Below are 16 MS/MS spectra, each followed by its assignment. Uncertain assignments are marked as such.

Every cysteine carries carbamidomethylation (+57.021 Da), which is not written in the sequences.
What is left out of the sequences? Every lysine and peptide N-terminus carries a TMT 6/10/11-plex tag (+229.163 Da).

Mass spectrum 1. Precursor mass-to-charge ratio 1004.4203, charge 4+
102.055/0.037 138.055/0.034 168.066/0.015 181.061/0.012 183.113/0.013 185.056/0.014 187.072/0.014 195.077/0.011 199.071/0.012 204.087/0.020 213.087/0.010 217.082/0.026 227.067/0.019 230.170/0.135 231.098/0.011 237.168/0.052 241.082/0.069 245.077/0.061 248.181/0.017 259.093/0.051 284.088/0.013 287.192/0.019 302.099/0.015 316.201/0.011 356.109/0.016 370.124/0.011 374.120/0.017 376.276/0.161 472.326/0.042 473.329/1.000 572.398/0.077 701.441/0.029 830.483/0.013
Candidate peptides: no reliable match

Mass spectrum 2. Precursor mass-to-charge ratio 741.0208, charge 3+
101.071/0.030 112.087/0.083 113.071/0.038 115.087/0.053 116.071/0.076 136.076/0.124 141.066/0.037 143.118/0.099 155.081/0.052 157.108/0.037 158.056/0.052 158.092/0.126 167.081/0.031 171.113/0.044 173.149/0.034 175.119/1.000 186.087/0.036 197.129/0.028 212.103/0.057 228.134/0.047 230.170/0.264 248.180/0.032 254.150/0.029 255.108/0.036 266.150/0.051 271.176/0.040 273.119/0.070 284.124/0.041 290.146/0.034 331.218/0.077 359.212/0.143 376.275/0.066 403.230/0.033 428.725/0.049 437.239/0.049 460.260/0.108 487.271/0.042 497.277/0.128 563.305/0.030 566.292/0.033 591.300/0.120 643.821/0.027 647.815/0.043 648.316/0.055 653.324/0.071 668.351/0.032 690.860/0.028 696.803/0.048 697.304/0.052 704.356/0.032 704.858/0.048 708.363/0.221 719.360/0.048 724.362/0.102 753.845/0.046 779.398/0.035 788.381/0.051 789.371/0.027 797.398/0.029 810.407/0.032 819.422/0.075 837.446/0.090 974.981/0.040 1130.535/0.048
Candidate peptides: {"ETMQS(ph)LNDRLASYLDR": "confident"}
Calculated mass: 2220.0449 Da
Bond coverage: 13 of 15
From protein: Keratin, type I cytoskeletal 18 (KRT18, P05783)
Matched peaks:
| m/z | ion |
|---|---|
| 175.119 | y(1) +R |
| 290.146 | y(2) +D |
| 403.230 | y(3) +L |
| 566.292 | y(4) +Y |
| 653.324 | y(5) +S |
| 724.362 | y(6) +A |
| 837.446 | y(7) +L |
| 497.277 | y(8)++ +R |
| 668.351 | y(11)++ +LND |
| 359.212 | b(1) +E |
| 460.260 | b(2) +T |
| 591.300 | b(3) +M |
| 719.360 | b(4) +Q |
| 157.108 | y(1)-H2O |
| 158.092 | y(1)-NH3 |
| 273.119 | y(2)-NH3 |
| 788.381 | b(5)-H3PO4 |
| 1130.535 | b(8)-H3PO4 |
| 643.821 | b(9)-H3PO4++ |
| 779.398 | b(12)-H3PO4++ |
| 974.981 | b(15)-H3PO4++ |
| 331.218 | a(1) |
| 563.305 | a(3) |
| 708.363 | p-H3PO4+++ |
| 228.134 | internal LN |
| 101.071 | imm Q |
| 112.087 | imm R-NH3 |
| 136.076 | imm Y |
| 230.170 | whole tag |
| 789.371 | b(5)-H3PO4 iso1 |

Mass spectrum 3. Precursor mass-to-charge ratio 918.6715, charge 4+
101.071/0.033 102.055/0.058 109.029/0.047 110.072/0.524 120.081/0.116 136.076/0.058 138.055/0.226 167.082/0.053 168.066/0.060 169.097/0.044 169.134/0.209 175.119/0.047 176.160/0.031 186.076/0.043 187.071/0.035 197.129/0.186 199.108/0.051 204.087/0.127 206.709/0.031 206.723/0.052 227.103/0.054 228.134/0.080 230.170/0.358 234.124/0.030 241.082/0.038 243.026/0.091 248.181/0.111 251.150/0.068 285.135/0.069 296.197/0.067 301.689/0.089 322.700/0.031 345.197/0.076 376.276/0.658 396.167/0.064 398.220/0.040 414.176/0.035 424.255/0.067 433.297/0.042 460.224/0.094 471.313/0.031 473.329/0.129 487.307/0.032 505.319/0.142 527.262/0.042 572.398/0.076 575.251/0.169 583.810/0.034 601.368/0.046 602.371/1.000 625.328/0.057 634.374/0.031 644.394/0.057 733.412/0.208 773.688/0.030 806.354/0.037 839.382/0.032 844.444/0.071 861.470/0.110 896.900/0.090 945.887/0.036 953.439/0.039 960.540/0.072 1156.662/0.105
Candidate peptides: {"DDDAYKT(ph)EDS(ph)DDIHFEPVVQMPEK with an M+1 precursor": "fairly confident"}
Calculated mass: 3669.6443 Da
Bond coverage: 11 of 23
Matched peaks:
| m/z | ion |
|---|---|
| 376.276 | y(1) +K |
| 505.319 | y(2) +E |
| 602.371 | y(3) +P |
| 301.689 | y(3)++ |
| 733.412 | y(4) +M |
| 861.470 | y(5) +Q |
| 960.540 | y(6) +V |
| 1156.662 | y(8) +PV |
| 345.197 | b(1) +D |
| 460.224 | b(2) +D |
| 575.251 | b(3) +D |
| 583.810 | b(6)++ +AYK |
| 487.307 | y(2)-H2O |
| 844.444 | y(5)-NH3 |
| 625.328 | b(7)-H3PO4++ |
| 945.887 | b(12)-H3PO4++ |
| 169.134 | internal PV-CO |
| 187.071 | internal DA |
| 197.129 | internal PV |
| 199.108 | internal EP-CO |
| 227.103 | internal EP |
| 228.134 | internal VQ |
| 251.150 | internal IH |
| 285.135 | internal HF |
| 296.197 | internal PVV |
| 396.167 | internal HFE-H2O |
| 398.220 | internal IHF |
| 414.176 | internal HFE |
| 424.255 | internal PVVQ |
| 527.262 | internal IHFE |
| 101.071 | imm Q |
| 102.055 | imm E |
| 110.072 | imm H |
| 120.081 | imm F |
| 136.076 | imm Y |
| 230.170 | whole tag |

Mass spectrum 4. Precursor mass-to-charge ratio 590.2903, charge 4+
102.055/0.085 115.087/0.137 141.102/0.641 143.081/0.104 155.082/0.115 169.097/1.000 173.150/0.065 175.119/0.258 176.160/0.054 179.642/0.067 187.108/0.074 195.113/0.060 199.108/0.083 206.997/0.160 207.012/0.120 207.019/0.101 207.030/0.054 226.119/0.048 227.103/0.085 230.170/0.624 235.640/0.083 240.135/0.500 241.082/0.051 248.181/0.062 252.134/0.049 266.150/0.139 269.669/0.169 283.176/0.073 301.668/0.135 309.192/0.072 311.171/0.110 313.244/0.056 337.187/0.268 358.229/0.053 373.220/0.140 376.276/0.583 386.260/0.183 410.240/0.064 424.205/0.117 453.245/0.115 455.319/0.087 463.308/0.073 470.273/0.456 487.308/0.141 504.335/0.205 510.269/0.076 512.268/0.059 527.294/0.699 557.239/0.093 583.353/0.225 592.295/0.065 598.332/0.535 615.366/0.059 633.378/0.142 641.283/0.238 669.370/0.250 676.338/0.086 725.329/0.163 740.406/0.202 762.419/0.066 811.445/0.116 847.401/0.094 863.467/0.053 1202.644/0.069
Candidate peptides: {"QRS(ph)PS(ph)PAPAPAPAAAAGPPTR with an M+1 precursor": "confident"}
Calculated mass: 2356.1293 Da
Bond coverage: 12 of 20
From protein: Splicing factor, arginine/serine-rich 19 (SCAF1, Q9H7N4)
Matched peaks:
| m/z | ion |
|---|---|
| 175.119 | y(1) +R |
| 373.220 | y(3) +PT |
| 470.273 | y(4) +P |
| 235.640 | y(4)++ |
| 527.294 | y(5) +G |
| 598.332 | y(6) +A |
| 669.370 | y(7) +A |
| 740.406 | y(8) +A |
| 811.445 | y(9) +A |
| 358.229 | b(1) +Q |
| 557.239 | b(7)++ |
| 641.283 | b(9)++ +PA |
| 725.329 | b(11)++ +PA |
| 453.245 | y(4)-NH3 |
| 510.269 | y(5)-NH3 |
| 583.353 | b(3)-H3PO4 |
| 847.401 | b(5)-H3PO4 |
| 424.205 | b(5)-H3PO4++ |
| 592.295 | b(9)-H3PO4++ |
| 676.338 | b(11)-H3PO4++ |
| 226.119 | internal AGP |
| 240.135 | internal APA |
| 252.134 | internal GPP |
| 266.150 | internal PAP |
| 311.171 | internal APAA |
| 337.187 | internal PAPA |
| 230.170 | whole tag |

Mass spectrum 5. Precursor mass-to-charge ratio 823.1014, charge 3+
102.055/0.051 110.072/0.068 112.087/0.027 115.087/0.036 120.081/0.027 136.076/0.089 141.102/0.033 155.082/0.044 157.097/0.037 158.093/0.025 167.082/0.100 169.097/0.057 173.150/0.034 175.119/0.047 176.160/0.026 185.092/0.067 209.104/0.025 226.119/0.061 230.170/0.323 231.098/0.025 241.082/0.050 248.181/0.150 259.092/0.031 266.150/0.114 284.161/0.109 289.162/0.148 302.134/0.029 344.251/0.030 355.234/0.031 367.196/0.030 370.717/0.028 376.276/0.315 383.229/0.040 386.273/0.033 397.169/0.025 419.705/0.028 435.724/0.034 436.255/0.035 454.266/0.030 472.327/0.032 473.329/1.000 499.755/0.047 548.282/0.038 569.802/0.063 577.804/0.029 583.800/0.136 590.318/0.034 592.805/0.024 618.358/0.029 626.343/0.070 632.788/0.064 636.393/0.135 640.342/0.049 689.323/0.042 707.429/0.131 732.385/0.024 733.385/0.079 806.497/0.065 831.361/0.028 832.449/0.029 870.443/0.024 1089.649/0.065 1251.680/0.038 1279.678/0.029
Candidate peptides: unassigned

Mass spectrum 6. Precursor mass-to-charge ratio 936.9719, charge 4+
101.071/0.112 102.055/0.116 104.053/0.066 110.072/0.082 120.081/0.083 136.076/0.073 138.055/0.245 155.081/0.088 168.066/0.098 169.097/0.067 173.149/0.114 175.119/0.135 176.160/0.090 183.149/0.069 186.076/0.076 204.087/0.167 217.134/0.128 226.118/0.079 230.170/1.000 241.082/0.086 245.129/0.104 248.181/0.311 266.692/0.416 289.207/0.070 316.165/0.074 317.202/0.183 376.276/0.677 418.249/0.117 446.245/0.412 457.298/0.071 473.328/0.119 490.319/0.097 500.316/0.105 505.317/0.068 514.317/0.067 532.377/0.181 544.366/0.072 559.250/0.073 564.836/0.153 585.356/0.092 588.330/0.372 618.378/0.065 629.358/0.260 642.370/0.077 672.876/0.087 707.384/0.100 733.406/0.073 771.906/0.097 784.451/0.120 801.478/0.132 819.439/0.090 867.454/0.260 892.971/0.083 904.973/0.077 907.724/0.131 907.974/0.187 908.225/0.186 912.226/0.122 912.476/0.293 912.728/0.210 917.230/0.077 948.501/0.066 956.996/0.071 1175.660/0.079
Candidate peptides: {"SEPVKEESS(ph)ELEQPFAQDTSSVGPDRK with an M+1 precursor": "leaning", "SEPVKEES(ph)SELEQPFAQDTSSVGPDRK with an M+1 precursor": "doubtful"}
The fragments leave the site open.
Matched peaks (top candidate):
| m/z | ion |
|---|---|
| 376.276 | y(1) +K |
| 532.377 | y(2) +R |
| 266.692 | y(2)++ |
| 801.478 | y(5) +GPD |
| 1175.660 | y(9) |
| 588.330 | y(9)++ |
| 867.454 | y(14)++ |
| 317.202 | b(1) +S |
| 446.245 | b(2) +E |
| 642.370 | b(4) +PV |
| 500.316 | b(5)++ +K |
| 564.836 | b(6)++ +E |
| 629.358 | b(7)++ +E |
| 672.876 | b(8)++ +S |
| 784.451 | y(5)-NH3 |
| 707.384 | b(9)-H3PO4++ |
| 771.906 | b(10)-H3PO4++ |
| 892.971 | b(12)-H3PO4++ |
| 956.996 | b(13)-H3PO4++ |
| 289.207 | a(1) |
| 418.249 | a(2) |
| 912.226 | p-H3PO4++++ |
| 155.081 | internal GP |
| 217.134 | internal PF-CO |
| 226.118 | internal QP |
| 245.129 | internal PF |
| 316.165 | internal PFA |
| 559.250 | internal PFAQD |
| 101.071 | imm Q |
| 102.055 | imm E |
| 120.081 | imm F |
| 230.170 | whole tag |
| 912.476 | p-H3PO4++++ iso1 |
| 912.728 | p-H3PO4++++ iso2 |

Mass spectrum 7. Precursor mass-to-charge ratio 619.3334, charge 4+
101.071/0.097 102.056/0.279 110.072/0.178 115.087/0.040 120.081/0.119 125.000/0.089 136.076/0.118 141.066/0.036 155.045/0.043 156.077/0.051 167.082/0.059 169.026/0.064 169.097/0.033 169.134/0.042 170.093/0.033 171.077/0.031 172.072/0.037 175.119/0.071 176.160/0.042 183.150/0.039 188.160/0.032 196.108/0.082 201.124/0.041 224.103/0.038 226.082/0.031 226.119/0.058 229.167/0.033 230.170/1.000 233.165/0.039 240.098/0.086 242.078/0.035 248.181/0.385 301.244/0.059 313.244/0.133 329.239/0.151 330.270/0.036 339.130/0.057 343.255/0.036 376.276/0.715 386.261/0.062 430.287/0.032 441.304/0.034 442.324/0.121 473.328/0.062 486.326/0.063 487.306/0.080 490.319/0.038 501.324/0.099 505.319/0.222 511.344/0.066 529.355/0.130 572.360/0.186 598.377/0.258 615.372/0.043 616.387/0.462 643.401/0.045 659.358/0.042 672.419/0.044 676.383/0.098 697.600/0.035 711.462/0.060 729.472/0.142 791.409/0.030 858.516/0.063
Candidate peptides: no reliable match

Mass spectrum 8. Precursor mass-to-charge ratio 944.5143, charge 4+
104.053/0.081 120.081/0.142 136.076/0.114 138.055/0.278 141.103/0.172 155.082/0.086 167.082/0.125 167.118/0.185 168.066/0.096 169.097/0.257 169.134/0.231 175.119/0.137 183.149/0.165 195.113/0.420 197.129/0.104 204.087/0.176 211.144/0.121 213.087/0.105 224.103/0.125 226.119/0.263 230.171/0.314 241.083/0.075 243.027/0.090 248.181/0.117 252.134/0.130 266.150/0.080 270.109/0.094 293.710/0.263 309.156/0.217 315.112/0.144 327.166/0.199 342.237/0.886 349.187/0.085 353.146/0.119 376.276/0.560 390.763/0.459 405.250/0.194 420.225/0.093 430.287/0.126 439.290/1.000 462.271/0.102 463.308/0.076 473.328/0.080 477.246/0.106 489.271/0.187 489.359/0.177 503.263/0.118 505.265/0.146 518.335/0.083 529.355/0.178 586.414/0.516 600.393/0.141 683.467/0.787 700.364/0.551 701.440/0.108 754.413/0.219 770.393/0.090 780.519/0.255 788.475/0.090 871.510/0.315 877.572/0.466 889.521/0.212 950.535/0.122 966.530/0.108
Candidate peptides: none found

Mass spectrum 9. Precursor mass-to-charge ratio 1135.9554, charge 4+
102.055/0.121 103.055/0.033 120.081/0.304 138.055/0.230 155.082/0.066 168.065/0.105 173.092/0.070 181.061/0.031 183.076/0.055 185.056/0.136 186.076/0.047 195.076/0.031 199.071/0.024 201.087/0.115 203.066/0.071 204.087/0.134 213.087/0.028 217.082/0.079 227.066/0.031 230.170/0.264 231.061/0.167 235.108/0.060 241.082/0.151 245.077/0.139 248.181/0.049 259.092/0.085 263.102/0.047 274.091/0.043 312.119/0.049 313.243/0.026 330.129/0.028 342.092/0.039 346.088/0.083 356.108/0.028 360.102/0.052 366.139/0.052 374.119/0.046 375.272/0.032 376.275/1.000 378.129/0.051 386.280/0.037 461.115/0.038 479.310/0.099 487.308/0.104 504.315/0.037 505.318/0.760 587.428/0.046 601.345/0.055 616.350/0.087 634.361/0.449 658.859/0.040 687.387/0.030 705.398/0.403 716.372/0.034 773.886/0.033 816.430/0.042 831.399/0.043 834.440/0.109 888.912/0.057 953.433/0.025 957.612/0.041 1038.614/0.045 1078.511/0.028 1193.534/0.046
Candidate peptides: {"KLAADEDDDDDDEEDDDEDDDDDDFDDEEAEEK with an M+2 precursor": "confident"}
Calculated mass: 4537.7788 Da
Bond coverage: 17 of 32
From protein: Nucleophosmin (NPM1, P06748)
Matched peaks:
| m/z | ion |
|---|---|
| 376.275 | y(1) +K |
| 505.318 | y(2) +E |
| 634.361 | y(3) +E |
| 705.398 | y(4) +A |
| 834.440 | y(5) +E |
| 1078.511 | y(7) +DE |
| 1193.534 | y(8) +D |
| 587.428 | b(1) +K |
| 386.280 | b(3)++ +LA |
| 957.612 | b(5) +AD |
| 479.310 | b(5)++ |
| 601.345 | b(7)++ +ED |
| 658.859 | b(8)++ +D |
| 716.372 | b(9)++ +D |
| 773.886 | b(10)++ +D |
| 831.399 | b(11)++ +D |
| 888.912 | b(12)++ +D |
| 953.433 | b(13)++ +E |
| 487.308 | y(2)-H2O |
| 616.350 | y(3)-H2O |
| 687.387 | y(4)-H2O |
| 816.430 | y(5)-H2O |
| 173.092 | internal EA-CO |
| 183.076 | internal EA-H2O |
| 201.087 | internal EA |
| 203.066 | internal DD-CO |
| 217.082 | internal DE-CO |
| 227.066 | internal DE-H2O |
| 231.061 | internal DD |
| 235.108 | internal DF-CO |
| 241.082 | internal EE-H2O |
| 245.077 | internal DE |
| 259.092 | internal EE |
| 263.102 | internal DF |
| 312.119 | internal EEA-H2O |
| 330.129 | internal EEA |
| 342.092 | internal DED-H2O |
| 346.088 | internal DDD |
| 356.108 | internal DEE-H2O |
| 360.102 | internal DED |
| 374.119 | internal DEE |
| 378.129 | internal DDF |
| 461.115 | internal DDDD |
| 102.055 | imm E |
| 120.081 | imm F |
| 230.170 | whole tag |

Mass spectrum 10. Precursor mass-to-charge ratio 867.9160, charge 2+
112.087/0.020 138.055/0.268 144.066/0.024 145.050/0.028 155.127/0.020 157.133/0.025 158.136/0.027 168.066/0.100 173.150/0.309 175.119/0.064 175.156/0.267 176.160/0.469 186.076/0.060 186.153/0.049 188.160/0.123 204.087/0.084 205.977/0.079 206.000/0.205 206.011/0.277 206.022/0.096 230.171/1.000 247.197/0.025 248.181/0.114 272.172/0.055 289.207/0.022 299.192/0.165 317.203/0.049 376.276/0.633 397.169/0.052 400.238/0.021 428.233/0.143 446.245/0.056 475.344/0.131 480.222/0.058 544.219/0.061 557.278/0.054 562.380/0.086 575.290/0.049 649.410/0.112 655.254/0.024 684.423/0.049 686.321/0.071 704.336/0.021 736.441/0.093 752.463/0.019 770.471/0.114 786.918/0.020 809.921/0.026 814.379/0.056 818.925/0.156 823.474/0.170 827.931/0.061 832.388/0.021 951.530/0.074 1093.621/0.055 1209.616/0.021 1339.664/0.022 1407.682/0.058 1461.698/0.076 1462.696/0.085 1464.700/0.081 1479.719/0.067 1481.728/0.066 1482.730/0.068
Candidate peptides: {"S(ph)EEEQSSSSVK": "confident"}
Calculated mass: 1733.8126 Da
Bond coverage: 10 of 10
From protein: Heterogeneous nuclear ribonucleoproteins C1/C2 (HNRNPC, P07910)
Matched peaks:
| m/z | ion |
|---|---|
| 376.276 | y(1) +K |
| 475.344 | y(2) +V |
| 562.380 | y(3) +S |
| 649.410 | y(4) +S |
| 736.441 | y(5) +S |
| 823.474 | y(6) +S |
| 951.530 | y(7) +Q |
| 1209.616 | y(9) +EE |
| 397.169 | b(1) +S(ph) |
| 655.254 | b(3) +EE |
| 428.233 | b(2)-H3PO4 |
| 557.278 | b(3)-H3PO4 |
| 686.321 | b(4)-H3PO4 |
| 814.379 | b(5)-H3PO4 |
| 818.925 | p-H3PO4++ |
| 230.171 | whole tag |

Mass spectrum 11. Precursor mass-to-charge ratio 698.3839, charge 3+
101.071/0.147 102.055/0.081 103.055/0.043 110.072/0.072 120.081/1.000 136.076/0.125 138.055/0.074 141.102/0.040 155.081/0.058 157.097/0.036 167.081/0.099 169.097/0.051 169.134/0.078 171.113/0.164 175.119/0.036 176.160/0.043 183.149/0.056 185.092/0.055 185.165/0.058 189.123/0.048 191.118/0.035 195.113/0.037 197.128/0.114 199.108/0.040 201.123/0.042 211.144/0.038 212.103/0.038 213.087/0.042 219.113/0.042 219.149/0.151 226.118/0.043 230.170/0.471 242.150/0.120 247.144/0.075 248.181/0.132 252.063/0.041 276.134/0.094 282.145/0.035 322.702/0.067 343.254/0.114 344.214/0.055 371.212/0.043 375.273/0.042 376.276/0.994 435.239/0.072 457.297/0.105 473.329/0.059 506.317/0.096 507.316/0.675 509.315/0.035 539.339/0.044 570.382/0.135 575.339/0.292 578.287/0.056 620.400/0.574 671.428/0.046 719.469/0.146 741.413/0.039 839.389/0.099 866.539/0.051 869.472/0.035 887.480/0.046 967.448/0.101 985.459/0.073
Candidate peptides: no reliable match

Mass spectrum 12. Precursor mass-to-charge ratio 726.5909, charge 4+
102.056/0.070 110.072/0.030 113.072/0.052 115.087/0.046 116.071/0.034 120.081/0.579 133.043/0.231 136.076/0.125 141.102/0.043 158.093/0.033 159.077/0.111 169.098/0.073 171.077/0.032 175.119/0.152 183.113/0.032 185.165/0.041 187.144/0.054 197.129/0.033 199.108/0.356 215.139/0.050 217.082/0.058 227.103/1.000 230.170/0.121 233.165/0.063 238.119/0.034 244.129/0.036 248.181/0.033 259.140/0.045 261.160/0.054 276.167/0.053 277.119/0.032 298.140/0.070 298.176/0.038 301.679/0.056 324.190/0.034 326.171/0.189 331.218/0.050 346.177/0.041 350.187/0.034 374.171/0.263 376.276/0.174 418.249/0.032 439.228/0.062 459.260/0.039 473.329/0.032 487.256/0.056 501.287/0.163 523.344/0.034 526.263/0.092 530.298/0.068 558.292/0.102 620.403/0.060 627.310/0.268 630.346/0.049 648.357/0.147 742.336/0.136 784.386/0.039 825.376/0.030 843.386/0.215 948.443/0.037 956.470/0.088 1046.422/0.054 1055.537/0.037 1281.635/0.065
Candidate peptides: no confident match

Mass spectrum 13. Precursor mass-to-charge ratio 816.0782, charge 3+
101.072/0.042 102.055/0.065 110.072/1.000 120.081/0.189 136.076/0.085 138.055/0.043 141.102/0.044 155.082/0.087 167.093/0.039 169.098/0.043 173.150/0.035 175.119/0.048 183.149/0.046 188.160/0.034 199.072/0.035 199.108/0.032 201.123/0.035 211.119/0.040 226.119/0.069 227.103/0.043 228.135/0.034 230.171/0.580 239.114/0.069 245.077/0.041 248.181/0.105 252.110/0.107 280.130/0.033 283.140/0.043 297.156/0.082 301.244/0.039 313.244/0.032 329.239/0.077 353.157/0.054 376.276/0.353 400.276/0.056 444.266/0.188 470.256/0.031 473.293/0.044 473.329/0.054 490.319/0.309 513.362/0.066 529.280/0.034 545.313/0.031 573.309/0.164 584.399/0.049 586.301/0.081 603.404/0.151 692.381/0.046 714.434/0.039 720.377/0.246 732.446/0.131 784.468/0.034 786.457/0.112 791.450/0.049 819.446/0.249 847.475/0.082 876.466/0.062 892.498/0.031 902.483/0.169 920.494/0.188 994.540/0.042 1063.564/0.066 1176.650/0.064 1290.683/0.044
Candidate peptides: {"VDEFVTHNLS(ph)FDEINK with an M+1 precursor": "confident"}
Calculated mass: 2444.2031 Da
Bond coverage: 14 of 15
From protein: Alcohol dehydrogenase class-3 (ADH5, P11766)
Matched peaks:
| m/z | ion |
|---|---|
| 376.276 | y(1) +K |
| 490.319 | y(2) +N |
| 603.404 | y(3) +I |
| 732.446 | y(4) +E |
| 847.475 | y(5) +D |
| 994.540 | y(6) +F |
| 329.239 | b(1) +V |
| 444.266 | b(2) +D |
| 573.309 | b(3) +E |
| 720.377 | b(4) +F |
| 819.446 | b(5) +V |
| 920.494 | b(6) +T |
| 529.280 | b(7)++ +H |
| 586.301 | b(8)++ +N |
| 473.293 | y(2)-NH3 |
| 714.434 | y(4)-H2O |
| 1063.564 | y(7)-H3PO4 |
| 1176.650 | y(8)-H3PO4 |
| 1290.683 | y(9)-H3PO4 |
| 902.483 | b(6)-H2O |
| 301.244 | a(1) |
| 545.313 | a(3) |
| 692.381 | a(4) |
| 791.450 | a(5) |
| 892.498 | a(6) |
| 201.123 | internal VT |
| 211.119 | internal TH-CO |
| 228.135 | internal NL |
| 239.114 | internal TH |
| 245.077 | internal DE |
| 252.110 | internal HN |
| 353.157 | internal THN |
| 102.055 | imm E |
| 110.072 | imm H |
| 120.081 | imm F |
| 230.171 | whole tag |

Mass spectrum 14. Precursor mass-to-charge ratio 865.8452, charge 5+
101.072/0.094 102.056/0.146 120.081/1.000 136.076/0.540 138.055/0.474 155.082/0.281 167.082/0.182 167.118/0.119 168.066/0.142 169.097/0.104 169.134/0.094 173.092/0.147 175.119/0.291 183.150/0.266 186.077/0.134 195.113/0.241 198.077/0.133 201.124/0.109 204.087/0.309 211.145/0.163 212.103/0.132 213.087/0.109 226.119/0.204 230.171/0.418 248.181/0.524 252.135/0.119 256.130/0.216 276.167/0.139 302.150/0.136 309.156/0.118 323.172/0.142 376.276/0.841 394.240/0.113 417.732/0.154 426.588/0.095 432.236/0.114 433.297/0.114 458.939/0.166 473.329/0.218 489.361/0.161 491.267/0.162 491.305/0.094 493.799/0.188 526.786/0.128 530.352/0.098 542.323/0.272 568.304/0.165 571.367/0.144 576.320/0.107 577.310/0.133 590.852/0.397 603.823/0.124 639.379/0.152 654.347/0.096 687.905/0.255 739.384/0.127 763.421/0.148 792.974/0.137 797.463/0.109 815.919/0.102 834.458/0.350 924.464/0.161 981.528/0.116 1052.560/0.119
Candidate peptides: unassigned

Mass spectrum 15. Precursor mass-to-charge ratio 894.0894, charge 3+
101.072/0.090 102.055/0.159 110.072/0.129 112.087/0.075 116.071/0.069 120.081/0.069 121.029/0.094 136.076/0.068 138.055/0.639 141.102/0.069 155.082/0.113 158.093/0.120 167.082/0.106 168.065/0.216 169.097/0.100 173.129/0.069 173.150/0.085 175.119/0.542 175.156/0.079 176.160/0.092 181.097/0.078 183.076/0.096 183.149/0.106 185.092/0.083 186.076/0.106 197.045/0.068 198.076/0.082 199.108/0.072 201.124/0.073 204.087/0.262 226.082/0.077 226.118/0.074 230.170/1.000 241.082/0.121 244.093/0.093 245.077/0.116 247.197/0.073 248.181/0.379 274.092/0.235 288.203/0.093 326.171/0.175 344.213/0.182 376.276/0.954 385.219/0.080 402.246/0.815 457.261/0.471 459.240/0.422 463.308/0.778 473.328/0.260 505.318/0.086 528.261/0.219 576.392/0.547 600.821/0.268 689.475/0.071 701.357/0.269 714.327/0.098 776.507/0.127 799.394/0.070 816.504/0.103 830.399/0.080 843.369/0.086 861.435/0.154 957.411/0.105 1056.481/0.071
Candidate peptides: {"NDS(ph)GEENVPLDLTREPSDNLR with an M+1 precursor": "confident"}
Calculated mass: 2678.2388 Da
Bond coverage: 8 of 20
From protein: Rapamycin-insensitive companion of mTOR (RICTOR, Q6R327)
Matched peaks:
| m/z | ion |
|---|---|
| 175.119 | y(1) +R |
| 288.203 | y(2) +L |
| 402.246 | y(3) +N |
| 701.357 | y(6) +PSD |
| 830.399 | y(7) +E |
| 600.821 | y(10)++ +LTR |
| 344.213 | b(1) +N |
| 459.240 | b(2) +D |
| 158.093 | y(1)-NH3 |
| 385.219 | y(3)-NH3 |
| 528.261 | b(3)-H3PO4 |
| 714.327 | b(5)-H3PO4 |
| 843.369 | b(6)-H3PO4 |
| 957.411 | b(7)-H3PO4 |
| 1056.481 | b(8)-H3PO4 |
| 326.171 | internal PLD |
| 102.055 | imm E |
| 112.087 | imm R-NH3 |
| 230.170 | whole tag |

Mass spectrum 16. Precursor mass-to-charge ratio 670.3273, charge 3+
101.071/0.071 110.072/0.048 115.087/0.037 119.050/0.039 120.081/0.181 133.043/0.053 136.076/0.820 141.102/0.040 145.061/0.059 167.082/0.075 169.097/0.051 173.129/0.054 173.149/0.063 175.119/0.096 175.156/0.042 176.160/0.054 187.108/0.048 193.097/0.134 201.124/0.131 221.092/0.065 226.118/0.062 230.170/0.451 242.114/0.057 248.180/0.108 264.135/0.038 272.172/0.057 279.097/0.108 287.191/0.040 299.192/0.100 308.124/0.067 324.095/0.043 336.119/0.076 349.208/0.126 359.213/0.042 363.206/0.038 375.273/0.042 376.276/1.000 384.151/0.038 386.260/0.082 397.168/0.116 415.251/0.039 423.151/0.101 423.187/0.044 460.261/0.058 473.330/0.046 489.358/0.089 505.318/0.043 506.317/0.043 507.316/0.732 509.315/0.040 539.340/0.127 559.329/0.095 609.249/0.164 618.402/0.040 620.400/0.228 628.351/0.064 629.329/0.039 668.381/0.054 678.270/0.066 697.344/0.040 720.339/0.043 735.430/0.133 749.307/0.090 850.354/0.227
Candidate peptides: unknown

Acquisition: Sample species: Homo sapiens. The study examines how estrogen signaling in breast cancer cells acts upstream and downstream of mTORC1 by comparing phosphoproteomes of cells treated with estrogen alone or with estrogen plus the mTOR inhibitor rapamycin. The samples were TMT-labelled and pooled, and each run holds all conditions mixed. Cells digested with trypsin, TMT-labelled, phosphopeptide-enriched and fractionated; LC-MS/MS on a Q Exactive. Acquisition was done on Q Exactive.